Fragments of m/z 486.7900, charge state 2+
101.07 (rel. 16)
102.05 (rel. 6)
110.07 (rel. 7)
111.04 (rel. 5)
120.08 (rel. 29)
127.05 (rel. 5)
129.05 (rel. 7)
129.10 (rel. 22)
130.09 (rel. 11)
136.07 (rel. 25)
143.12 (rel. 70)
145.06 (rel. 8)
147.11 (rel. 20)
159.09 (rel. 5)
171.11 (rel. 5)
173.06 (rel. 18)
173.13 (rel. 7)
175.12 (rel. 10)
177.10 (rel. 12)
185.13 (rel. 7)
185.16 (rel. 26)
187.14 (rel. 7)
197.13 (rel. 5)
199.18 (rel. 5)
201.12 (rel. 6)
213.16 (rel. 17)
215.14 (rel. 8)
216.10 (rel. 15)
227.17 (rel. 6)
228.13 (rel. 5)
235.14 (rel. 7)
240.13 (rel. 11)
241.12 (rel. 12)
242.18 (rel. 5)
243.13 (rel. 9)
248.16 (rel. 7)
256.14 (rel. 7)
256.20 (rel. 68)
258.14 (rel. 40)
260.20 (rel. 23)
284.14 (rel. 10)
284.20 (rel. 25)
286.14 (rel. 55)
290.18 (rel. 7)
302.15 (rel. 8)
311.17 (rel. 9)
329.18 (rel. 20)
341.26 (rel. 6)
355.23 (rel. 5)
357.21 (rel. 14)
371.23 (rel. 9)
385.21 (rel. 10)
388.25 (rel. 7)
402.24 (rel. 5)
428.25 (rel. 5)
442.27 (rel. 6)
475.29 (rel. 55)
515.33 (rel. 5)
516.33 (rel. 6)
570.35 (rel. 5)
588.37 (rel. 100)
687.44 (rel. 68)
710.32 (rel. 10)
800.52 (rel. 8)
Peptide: N(+0.98)GLVLSQLK (high, 98%)
Calculated mass: 971.5651 Da | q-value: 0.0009 | From protein: Probable lanosterol 14-alpha demethylase (cyp51, Q1ZXH9) | Residues: 124-132 | Protein's organism: Dictyostelium discoideum | Measured neutral mass: 971.565 Da | Order not fixed by the main ion series: N1-G2
Ions assigned:
- 101.07: imm Q
- 129.10: y1-H2O
- 130.09: y1-NH3
- 143.12: int GL-CO
- 145.06: a2
- 147.11: y1
- 171.11: int GL
- 173.06: b2
- 173.13: int LS-CO
- 185.16: int LV-CO
- 201.12: int LS
- 213.16: int LV
- 216.10: int SQ
- 242.18: y2-H2O
- 258.14: a3
- 260.20: y2
- 286.14: b3
- 311.17: int LSQ-H2O
- 329.18: int LSQ
- 357.21: a4
- 371.23: y3-NH3
- 385.21: b4
- 388.25: y3
- 428.25: int VLSQ
- 442.27: int LSQL
- 475.29: y4
- 570.35: y5-H2O
- 588.37: y5
- 687.44: y6
- 800.52: y7

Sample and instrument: The study covers Dictyostelium discoideum and Salmonella enterica subsp. enterica serovar Typhimurium str. 14028S. Experimental condition: fraction: gel slice 6. The peptides result from digestion with trypsin. Acquisition details: instrument Q Exactive, fragmentation HCD.